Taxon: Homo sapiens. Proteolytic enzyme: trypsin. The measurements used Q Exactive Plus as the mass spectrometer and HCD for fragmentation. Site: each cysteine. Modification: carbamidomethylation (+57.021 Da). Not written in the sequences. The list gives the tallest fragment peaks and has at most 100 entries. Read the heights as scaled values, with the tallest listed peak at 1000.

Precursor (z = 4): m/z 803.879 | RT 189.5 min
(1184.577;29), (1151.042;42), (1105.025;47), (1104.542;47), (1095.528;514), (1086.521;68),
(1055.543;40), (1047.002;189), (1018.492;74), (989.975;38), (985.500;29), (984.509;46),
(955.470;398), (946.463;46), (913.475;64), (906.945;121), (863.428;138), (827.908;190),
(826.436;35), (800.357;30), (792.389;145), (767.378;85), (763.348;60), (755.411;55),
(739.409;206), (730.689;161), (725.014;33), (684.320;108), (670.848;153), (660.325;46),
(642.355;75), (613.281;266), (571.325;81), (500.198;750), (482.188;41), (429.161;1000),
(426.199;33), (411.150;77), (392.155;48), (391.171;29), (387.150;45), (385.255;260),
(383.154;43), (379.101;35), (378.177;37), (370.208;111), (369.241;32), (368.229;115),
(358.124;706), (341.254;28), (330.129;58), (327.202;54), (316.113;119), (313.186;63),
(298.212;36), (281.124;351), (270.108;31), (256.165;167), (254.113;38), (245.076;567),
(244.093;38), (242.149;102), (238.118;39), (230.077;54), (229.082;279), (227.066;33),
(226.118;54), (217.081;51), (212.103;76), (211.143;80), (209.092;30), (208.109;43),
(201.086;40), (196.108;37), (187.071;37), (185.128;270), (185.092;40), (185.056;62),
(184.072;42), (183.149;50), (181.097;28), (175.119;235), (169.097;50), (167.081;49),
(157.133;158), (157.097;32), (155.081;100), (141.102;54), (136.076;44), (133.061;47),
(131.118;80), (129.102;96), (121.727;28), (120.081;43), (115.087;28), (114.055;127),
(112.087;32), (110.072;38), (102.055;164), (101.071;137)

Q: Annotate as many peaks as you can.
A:
| m/z | ion |
|---|---|
| 175.119 | y(1) +R |
| 385.255 | y(3) +PL |
| 642.355 | y(6) +AGE |
| 739.409 | y(7) +P |
| 370.208 | y(7)++ |
| 826.436 | y(8) +S |
| 913.475 | y(9) +S |
| 984.509 | y(10) +A |
| 1055.543 | y(11) +A |
| 670.848 | y(13)++ +RE |
| 792.389 | y(16)++ +GAD |
| 827.908 | y(17)++ +A |
| 863.428 | y(18)++ +A |
| 906.945 | y(19)++ +S |
| 955.470 | y(20)++ +P |
| 763.348 | y(24)+++ |
| 114.055 | b(1) +[Acetyl]-A |
| 229.082 | b(2) +D |
| 358.124 | b(3) +E |
| 429.161 | b(4) +A |
| 500.198 | b(5) +A |
| 613.281 | b(6) +L |
| 684.320 | b(7) +A |
| 368.229 | y(3)-NH3 |
| 946.463 | y(20)-H2O++ |
| 989.975 | y(21)-H3PO4++ |
| 1018.492 | y(22)-H3PO4++ |
| 1047.002 | y(23)-H3PO4++ |
| 1095.528 | y(24)-H3PO4++ |
| 411.150 | b(4)-H2O |
| 482.188 | b(5)-H2O |
| 201.086 | a(2) |
| 330.129 | a(3) |
| 141.102 | internal PA-CO |
| 155.081 | internal PG |
| 157.097 | internal PS-CO |
| 157.133 | internal AL-CO |
| 167.081 | internal PS-H2O |
| 169.097 | internal PA |
| 183.149 | internal PL-CO |
| 185.092 | internal PS |
| 185.128 | internal AL |
| 187.071 | internal AD |
| 211.143 | internal PL |
| 212.103 | internal PGG |
| 217.081 | internal DE-CO |
| 226.118 | internal QP |
| 227.066 | internal DE-H2O |
| 242.149 | internal LQ |
| 244.093 | internal GAD |
| 245.076 | internal DE |
| 256.165 | internal AAL |
| 298.212 | internal LAL |
| 313.186 | internal ALQ |
| 316.113 | internal DEA |
| 327.202 | internal AALA |
| 379.101 | internal PGGS[Phospho] |
| 387.150 | internal DEAA |
| 101.071 | imm Q |
| 102.055 | imm E |
| 112.087 | imm R-NH3 |

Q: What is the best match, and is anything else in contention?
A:
#1 [Acetyl]-ADEAALALQPGGS[Phospho]PSAAGADREAASSPAGEPLR, probability 0.99

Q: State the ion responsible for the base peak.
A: Peak m/z 429.161 -> b(4): the first 4 residues (ADEA), charge 1+.

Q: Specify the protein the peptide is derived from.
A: NAD-dependent protein deacetylase sirtuin-1 (SIRT1, Q96EB6), residues 2 to 34.

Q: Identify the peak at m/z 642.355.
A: Peak m/z 642.355 -> y(6): the last 6 residues (AGEPLR), charge 1+.